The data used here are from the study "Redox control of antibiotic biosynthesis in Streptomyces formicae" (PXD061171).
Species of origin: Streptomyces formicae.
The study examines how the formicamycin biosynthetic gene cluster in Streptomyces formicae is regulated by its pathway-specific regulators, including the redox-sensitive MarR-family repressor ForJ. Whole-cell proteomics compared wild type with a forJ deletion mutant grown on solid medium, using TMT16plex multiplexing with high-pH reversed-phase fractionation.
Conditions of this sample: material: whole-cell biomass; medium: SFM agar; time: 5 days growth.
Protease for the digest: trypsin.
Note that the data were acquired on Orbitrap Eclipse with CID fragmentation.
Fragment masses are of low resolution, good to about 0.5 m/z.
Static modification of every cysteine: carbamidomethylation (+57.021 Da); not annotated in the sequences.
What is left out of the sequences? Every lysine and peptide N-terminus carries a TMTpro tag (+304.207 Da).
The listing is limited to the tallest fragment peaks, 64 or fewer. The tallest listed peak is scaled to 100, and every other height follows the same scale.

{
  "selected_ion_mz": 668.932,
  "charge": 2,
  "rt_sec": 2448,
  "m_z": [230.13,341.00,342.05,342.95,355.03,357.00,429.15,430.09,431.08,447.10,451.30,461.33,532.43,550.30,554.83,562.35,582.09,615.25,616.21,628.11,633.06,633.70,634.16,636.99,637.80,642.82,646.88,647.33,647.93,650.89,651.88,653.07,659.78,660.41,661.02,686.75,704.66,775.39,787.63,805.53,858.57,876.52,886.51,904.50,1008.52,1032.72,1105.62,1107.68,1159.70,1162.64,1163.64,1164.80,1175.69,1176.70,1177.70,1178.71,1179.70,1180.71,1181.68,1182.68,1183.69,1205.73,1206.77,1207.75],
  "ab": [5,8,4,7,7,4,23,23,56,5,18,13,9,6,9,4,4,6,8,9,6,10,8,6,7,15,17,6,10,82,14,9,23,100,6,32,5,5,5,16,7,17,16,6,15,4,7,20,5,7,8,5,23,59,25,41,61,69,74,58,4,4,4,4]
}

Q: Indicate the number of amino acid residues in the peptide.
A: Number of residues: 7.

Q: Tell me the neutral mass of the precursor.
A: (m/z − 1.00728) × 2 = 1335.849 Da.

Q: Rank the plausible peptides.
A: RAPASVK
Certainty: 95%

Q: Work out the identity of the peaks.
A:
  451.30 y1
  550.30 y2
  805.53 y5
  876.52 y6
  461.33 b1
  532.43 b2
  886.51 b6
  659.78 parent-H2O^2+

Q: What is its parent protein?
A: Isocitrate dehydrogenase [NADP] (J4032_23620, A0ABY3WN71), residues 146 to 152; it is shared, with other genes numbering 1.

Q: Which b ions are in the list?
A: b1, b2 and b6.

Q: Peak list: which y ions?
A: y1, y2, y5 and y6.

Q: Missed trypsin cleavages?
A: Missed cleavages: 1; C-terminal to R1.